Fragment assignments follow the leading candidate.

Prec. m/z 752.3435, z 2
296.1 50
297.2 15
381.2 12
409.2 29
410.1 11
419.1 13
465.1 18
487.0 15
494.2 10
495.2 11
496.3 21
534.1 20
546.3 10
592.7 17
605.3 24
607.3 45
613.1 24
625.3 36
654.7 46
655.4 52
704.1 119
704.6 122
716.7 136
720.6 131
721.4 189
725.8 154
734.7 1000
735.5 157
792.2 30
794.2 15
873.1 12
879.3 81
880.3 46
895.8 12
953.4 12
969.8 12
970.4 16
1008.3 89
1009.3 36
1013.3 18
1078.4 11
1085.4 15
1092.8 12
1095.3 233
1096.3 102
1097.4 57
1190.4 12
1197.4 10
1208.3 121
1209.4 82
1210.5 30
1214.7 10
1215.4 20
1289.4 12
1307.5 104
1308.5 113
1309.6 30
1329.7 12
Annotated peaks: 296.1: b3, 409.2: b4, 410.1: b4 isotope, 496.3: b5, 534.1: y4, 607.3: b6-H2O, 625.3: b6, 654.7: y11^2+, 704.1: y12^2+, 792.2: y6, 879.3: y7, 880.3: y7 isotope, 970.4: b9, 1008.3: y8, 1009.3: y8 isotope, 1095.3: y9, 1096.3: y9 isotope, 1208.3: y10, 1209.4: y10 isotope, 1307.5: y11
Peptide matches:
1. PVVISESEEDEDR, very strong, 99%
Calculated monoisotopic mass: 1502.6736 Da; Precursor error: -0.8 ppm; Explained intensity: 34%; Backbone bonds with an ion: 8 of 12; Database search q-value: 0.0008; Taxon: Saccharomyces cerevisiae; Termini: one end was not made by the enzyme; Order not shown by the fragments: D10-R13

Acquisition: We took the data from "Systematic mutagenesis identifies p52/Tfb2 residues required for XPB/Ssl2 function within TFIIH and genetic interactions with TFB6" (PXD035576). Species sampled: Saccharomyces cerevisiae. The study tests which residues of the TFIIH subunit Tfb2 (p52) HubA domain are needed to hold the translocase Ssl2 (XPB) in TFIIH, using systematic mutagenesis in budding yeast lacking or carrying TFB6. Rad3-protein A IgG-Dynabead pull-down from whole-cell extract, TEV elution, S-Trap trypsin digestion; Easy nLC1000 C18 nano-LC, 60 min gradient; Orbitrap Eclipse DDA with ion-trap CID MS2; MaxQuant label-free iBAQ. The sample: material: Rad3-protein A immunoprecipitate (TFIIH) from whole-cell extract; medium: CSM minus leucine; extract: IgG pull-down, TEV elution, trypsin digest. Peptides were produced with trypsin as the protease. Mass spectrometer used: Orbitrap Eclipse. MS2 resolution: low (0.5 m/z tolerance).